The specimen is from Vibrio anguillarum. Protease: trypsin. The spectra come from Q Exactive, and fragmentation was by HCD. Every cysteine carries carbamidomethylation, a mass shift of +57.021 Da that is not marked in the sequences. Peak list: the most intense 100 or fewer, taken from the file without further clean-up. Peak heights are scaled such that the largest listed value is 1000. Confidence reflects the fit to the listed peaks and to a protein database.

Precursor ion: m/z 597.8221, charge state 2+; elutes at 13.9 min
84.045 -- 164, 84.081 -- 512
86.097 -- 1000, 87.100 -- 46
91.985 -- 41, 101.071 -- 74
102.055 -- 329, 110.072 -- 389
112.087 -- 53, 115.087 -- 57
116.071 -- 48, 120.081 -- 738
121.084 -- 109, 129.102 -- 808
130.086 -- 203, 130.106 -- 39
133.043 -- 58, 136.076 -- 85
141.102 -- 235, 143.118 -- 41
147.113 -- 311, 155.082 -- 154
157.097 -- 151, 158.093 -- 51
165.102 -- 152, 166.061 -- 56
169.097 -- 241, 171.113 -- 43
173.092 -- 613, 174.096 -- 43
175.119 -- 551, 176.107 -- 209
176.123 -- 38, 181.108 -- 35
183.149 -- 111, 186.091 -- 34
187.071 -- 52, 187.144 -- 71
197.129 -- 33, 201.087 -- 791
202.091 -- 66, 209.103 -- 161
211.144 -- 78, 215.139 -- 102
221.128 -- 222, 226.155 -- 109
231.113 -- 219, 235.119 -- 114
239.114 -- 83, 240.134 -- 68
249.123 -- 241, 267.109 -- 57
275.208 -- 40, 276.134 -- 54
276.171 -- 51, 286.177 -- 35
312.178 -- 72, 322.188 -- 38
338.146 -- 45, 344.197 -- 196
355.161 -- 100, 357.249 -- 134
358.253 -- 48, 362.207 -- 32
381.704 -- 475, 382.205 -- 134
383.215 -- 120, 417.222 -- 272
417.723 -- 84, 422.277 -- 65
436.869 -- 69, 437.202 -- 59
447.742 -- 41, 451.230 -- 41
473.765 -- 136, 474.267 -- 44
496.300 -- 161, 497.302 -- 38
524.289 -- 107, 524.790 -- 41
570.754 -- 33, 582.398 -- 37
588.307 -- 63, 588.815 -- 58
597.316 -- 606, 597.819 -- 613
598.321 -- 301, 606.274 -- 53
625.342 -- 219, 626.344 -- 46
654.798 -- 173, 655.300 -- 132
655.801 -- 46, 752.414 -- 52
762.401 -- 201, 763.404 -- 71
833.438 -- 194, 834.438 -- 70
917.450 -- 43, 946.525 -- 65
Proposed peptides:
#1 FTIAHEIAHR (99%)
PTMs: none
Calculated monoisotopic mass: 1193.6305 Da
Precursor error: -0.7 ppm
Bond coverage: 9 of 9
Observed mass: 1193.630 Da
Fragment ions:
imm. E-H2O 84.05
imm. L/I 86.10
imm. L/I isotope 87.10
imm. E 102.06
imm. H 110.07
imm. R-NH3 112.09
imm. F 120.08
imm. F isotope 121.08
y1-NH3 158.09
y1 175.12
y1 isotope 176.12
int. AH-CO 181.11
int. TI-CO 187.14
int. TI-H2O 197.13
int. AH 209.10
int. TI 215.14
a2 221.13
b2-H2O 231.11
int. HE-CO 239.11
b2 249.12
int. HE 267.11
int. TIA 286.18
y2 312.18
int. IAH 322.19
int. AHE 338.15
b3-H2O 344.20
b3 362.21
y6²⁺ 381.70
y6²⁺ isotope 382.21
y3 383.22
y7²⁺ 417.22
y7²⁺ isotope 417.72
int. IAHE 451.23
y8²⁺ 473.77
y8²⁺ isotope 474.27
y4 496.30
y4 isotope 497.30
y9²⁺ 524.29
y9²⁺ isotope 524.79
parent²⁺ 597.82
parent²⁺ isotope 598.32
y5 625.34
y5 isotope 626.34
y6 762.40
y6 isotope 763.40
y7 833.44
y7 isotope 834.44
y8 946.53